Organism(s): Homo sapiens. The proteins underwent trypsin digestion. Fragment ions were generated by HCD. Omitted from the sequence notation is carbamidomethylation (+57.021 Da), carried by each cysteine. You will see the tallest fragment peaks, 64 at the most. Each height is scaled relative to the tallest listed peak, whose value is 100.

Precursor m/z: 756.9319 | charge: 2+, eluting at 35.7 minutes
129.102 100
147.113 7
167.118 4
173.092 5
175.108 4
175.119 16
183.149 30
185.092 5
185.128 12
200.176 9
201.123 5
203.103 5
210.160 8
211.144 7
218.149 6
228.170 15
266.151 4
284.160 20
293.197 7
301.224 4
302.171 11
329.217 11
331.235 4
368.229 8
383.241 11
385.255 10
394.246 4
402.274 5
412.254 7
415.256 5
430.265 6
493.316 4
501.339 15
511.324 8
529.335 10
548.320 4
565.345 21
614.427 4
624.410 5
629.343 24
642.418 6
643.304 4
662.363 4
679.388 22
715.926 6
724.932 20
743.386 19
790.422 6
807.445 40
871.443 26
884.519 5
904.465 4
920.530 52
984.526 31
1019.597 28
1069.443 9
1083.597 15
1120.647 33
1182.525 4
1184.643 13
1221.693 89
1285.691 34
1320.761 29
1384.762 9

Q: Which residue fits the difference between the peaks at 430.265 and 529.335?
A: Difference 99.070, in line with valine (V) (residue mass 99.068).

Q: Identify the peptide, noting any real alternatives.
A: {"KVTTVIQNPM(ox)PIR": "99%"}

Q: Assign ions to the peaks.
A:
175.119	y1
200.176	a2
210.160	b2-18
211.144	b2-17
228.170	b2
284.160	VTT-18 internal
301.224	a3
302.171	VTT internal
329.217	b3
368.229	y3-17
385.255	y3
402.274	a4
412.254	b4-18
415.256	TTVI internal
430.265	b4
501.339	a5
511.324	b5-18
529.335	b5
565.345	y5-64
614.427	a6
624.410	b6-18
629.343	y5
642.418	b6
679.388	y6-64
724.932	precursor-64(2+)
743.386	y6
807.445	y7-64
871.443	y7
884.519	b8
920.530	y8-64
984.526	y8
1019.597	y9-64
1083.597	y9
1120.647	y10-64
1184.643	y10
1221.693	y11-64
1285.691	y11
1320.761	y12-64
1384.762	y12

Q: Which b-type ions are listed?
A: b2, b3, b4, b5, b6 and b8.

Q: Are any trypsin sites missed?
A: 1 missed: after K1.

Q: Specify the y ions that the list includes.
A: y1, y3, y5, y6, y7, y8, y9, y10, y11 and y12.